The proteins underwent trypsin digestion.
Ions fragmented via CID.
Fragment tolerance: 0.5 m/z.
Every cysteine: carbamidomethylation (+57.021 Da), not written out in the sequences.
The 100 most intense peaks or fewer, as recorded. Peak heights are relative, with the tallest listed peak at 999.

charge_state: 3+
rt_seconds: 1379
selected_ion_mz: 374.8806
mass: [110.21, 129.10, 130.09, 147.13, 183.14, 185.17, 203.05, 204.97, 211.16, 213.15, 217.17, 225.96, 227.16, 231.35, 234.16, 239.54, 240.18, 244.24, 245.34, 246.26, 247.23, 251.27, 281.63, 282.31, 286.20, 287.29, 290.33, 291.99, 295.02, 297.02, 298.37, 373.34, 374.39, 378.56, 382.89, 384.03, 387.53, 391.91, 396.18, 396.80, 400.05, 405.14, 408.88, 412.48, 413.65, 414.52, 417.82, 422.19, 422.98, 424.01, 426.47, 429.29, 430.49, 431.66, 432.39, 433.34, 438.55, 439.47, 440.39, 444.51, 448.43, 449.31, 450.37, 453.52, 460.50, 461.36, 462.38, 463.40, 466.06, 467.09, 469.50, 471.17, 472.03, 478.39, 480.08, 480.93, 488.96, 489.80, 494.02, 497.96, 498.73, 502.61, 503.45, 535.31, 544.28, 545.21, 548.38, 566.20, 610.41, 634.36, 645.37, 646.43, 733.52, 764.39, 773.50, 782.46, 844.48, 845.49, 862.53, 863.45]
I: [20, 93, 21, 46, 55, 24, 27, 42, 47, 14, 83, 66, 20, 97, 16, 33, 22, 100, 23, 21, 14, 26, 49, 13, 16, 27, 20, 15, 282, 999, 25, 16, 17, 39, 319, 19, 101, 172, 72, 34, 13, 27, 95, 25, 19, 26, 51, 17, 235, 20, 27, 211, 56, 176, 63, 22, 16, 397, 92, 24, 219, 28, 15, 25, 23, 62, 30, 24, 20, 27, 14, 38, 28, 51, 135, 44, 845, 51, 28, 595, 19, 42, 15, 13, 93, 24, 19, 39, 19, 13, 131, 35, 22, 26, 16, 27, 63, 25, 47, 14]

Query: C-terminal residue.
K, lysine.

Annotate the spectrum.
110.21 immonium H; 129.10 y1-H2O; 147.13 y1; 244.24 y2; 382.89 y7-H2O++; 391.91 y7++; 429.29 y4; 431.66 b8-H2O++ or b8-NH3++; 439.47 y8-H2O++; 448.43 y8++; 478.39 b4; 480.08 b9-H2O++; 488.96 b9++; 497.96 y9++; 544.28 y5; 545.21 y5 M+1; 645.37 y6; 646.43 y6 M+1; 782.46 y7

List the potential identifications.
KVIHTDNAPK - confident

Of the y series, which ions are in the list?
y1, y2, y4, y5, y6, y7, y8 and y9.

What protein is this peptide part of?
Reactive intermediate/imine deaminase (AZI87_12975, A0A162GAI5, Bdellovibrio bacteriovorus), residues 3 to 12; it is shared, with other genes numbering 2.

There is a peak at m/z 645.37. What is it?
The annotation at m/z 645.37 is y6, which stands for the last 6 residues (TDNAPK), charge 1+.

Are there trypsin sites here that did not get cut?
missed=1; after K1.